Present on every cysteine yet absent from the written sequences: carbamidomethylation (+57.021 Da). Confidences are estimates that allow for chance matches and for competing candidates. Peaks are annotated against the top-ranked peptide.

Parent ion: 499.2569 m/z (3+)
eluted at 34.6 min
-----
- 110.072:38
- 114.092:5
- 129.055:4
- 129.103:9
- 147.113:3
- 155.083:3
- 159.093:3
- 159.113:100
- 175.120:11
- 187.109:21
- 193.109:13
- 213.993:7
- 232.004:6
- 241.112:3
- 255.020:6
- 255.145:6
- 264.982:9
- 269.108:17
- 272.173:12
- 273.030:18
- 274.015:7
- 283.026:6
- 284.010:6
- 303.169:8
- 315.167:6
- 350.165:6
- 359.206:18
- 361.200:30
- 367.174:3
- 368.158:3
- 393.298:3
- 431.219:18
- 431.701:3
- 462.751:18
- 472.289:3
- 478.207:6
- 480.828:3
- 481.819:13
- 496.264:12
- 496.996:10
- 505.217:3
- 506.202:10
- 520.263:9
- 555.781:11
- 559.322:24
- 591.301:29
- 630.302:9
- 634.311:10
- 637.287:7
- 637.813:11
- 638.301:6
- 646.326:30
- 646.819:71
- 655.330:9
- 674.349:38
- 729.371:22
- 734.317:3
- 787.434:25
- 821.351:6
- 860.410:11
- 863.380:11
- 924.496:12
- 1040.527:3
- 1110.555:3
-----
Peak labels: y1 = 175.120 | y2 = 272.173 | y3 = 359.206 | y4 = 472.289 | y5 = 559.322 | y6 = 674.349 | y7 = 787.434 | y8 = 924.496 | y8^2+ = 462.751 | y9^2+ = 520.263 | y10 = 1110.555 | y10^2+ = 555.781 | y11^2+ = 591.301 | y12^2+ = 655.330 | b2 = 187.109 | b3 = 315.167 | y2-NH3 = 255.145 | y12-H2O^2+ = 646.326 | y12-NH3^2+ = 646.819 | a2 = 159.113 | Imm-H = 110.072
Possible sequences:
1. SVQAADHLDSISPR (very strong, 99%)
Modified residues: none
Calculated mass: 1494.7427 Da
Share of listed intensity explained: 58%
Protein: Uncharacterized protein FLJ45252 (Q6ZSR9)
Location: 235-248
Protein's organism: Homo sapiens
Order not fixed by the main ion series: S1-V2

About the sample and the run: The sample material stems from Homo sapiens. The fragments were produced by HCD.